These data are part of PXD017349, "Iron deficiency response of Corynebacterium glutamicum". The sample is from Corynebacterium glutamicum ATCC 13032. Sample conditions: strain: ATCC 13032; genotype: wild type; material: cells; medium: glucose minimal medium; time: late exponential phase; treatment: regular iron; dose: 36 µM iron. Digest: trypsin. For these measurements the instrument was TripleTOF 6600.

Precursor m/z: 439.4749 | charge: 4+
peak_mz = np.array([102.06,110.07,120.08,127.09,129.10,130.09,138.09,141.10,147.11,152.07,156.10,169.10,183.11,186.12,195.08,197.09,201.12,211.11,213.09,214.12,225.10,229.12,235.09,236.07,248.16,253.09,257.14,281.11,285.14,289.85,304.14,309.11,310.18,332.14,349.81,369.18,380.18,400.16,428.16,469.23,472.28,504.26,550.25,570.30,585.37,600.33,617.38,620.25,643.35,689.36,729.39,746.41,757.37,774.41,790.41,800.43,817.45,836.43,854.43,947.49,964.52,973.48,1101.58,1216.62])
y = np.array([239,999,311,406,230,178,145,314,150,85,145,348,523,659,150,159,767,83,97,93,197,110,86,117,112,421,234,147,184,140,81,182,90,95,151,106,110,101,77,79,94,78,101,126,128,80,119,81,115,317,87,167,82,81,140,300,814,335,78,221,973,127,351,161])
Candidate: NVEVPDHFAERVNTK
Match probability: 99%
Mods: none
Molecular formula: C76H119N23O25
Share of listed intensity explained: 61%
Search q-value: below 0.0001
Source protein: Ribosome hibernation promoting factor (hpf, Q8NSB7)
Position in protein: 22-36
Species: Corynebacterium glutamicum
Observed mass: 1753.870 Da
Residues the ladder does not order: N1-V2, E3-P5, R11-N13
Annotated peaks:
- y1, 147.11
- y2, 248.16
- y5, 617.38
- y6, 746.41
- y7, 817.45
- y8, 964.52
- y9, 1101.58
- y10, 1216.62
- b2, 214.12
- y1-H2O, 129.10
- y1-NH3, 130.09
- y6-NH3, 729.39
- y7-NH3, 800.43
- y8-NH3, 947.49
- b2-NH3, 197.09
- a2, 186.12
- internal VE-CO, 201.12
- internal VE-H2O, 211.11
- internal PD, 213.09
- internal DH-CO, 225.10
- internal VE, 229.12
- internal DH, 253.09
- internal HF-CO, 257.14
- internal HF, 285.14
- internal DHF, 400.16
- internal FAER, 504.26
- Imm-E, 102.06
- Imm-H, 110.07
- Imm-F, 120.08